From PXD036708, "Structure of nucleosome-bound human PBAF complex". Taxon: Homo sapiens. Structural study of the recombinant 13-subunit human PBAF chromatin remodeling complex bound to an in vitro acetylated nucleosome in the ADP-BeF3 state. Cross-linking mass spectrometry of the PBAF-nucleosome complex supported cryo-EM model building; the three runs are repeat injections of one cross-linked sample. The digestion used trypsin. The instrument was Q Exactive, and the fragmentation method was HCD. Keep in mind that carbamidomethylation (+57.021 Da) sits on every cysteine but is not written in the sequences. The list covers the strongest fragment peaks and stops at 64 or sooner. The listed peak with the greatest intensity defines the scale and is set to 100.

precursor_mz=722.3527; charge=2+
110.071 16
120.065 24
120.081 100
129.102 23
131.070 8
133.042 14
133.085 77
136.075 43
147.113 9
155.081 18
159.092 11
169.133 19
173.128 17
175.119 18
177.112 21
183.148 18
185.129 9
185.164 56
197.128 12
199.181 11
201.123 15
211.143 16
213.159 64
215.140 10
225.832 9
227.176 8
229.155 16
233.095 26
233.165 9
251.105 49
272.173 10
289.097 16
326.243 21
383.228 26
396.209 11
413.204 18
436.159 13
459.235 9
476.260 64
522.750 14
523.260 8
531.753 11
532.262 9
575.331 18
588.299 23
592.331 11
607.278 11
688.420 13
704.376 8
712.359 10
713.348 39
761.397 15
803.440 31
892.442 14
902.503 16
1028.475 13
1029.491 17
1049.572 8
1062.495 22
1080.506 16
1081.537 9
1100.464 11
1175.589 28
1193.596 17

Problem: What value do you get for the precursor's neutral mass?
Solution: 1442.691 Da, from (m/z − 1.00728) × 2.

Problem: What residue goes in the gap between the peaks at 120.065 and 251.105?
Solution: A residue mass of 131.040, that of methionine (M), matches the observed gap of 131.040.

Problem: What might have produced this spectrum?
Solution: VLLFCQMTSLMT
P(correct): 0.99
Also possible: none

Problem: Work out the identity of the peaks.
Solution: imm(F) at 120.081; b2 at 213.159; a2 at 185.164; y2 at 251.105; precursor-18^2 at 713.348; b10-18 at 1175.589; y2-18 at 233.095; y1 at 120.065; b9-18 at 1062.495; b3 at 326.243; b10 at 1193.596; b9 at 1080.506; b6 at 761.397; imm(C(cam)) at 133.042; b7 at 892.442; y9-18 at 1100.464